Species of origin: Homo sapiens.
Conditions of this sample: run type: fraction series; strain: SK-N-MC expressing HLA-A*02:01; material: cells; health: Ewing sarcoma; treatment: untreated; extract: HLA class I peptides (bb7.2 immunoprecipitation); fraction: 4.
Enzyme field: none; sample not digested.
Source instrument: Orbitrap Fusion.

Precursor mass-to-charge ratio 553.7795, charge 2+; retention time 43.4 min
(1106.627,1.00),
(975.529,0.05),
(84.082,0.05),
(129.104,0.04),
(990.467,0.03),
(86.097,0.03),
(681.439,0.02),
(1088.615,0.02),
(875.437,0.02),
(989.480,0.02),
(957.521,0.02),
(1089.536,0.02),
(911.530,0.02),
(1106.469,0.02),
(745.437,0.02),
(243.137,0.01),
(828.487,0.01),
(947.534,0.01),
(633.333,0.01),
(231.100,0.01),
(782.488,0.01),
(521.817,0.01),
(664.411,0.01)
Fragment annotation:
633.333  b5+
875.437  b7+
989.480  b8+
84.082  K-NH3 immonium
86.097  L/I immonium
Peptide matches: {"KIEDFNQNV": "90%"}
Modifications: none | Formula: C48H75N13O17 | Error: +3.7 ppm | Intensity explained: 9% | Source protein: Sterol regulatory element-binding protein 2 (SREBF2, Q12772) | Position in protein: 420-428 | Organism: Homo sapiens